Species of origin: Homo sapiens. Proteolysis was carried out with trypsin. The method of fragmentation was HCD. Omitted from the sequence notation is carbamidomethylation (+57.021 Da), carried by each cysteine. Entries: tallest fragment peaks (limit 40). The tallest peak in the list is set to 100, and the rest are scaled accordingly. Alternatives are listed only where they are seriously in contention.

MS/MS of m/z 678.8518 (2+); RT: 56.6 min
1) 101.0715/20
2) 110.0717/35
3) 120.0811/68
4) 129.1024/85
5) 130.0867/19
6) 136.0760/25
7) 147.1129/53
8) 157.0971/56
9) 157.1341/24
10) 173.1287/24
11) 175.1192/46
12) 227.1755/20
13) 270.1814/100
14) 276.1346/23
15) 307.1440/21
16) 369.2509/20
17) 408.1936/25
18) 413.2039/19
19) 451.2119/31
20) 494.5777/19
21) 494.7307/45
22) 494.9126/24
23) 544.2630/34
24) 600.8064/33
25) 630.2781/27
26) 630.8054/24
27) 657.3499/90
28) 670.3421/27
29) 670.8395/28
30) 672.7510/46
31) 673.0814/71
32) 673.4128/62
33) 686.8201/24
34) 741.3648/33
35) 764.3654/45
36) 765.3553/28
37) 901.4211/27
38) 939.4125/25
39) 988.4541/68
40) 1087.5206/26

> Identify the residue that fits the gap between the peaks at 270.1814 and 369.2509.
The distance between the peaks is 99.0695, which fits the residue mass of valine (V), 99.0684.

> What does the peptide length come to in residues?
The peptide is 12 residues long.

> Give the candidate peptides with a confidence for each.
1) [+43.0058]-LLVSHGAEVTCK, probability 0.99

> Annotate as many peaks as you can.
147.1129: y_1
307.1440: y_2
408.1936: y_3
764.3654: y_7
901.4211: y_8
451.2119: y_8^2+
988.4541: y_9
494.7307: y_9^2+
1087.5206: y_10
544.2630: y_10^2+
600.8064: y_11^2+
157.0971: b_1
270.1814: b_2
369.2509: b_3
130.0867: y_1-NH3
129.1024: a_1
670.3421: prec-NH3^2+
110.0717: Imm-H
670.8395: prec-NH3^2+ 13C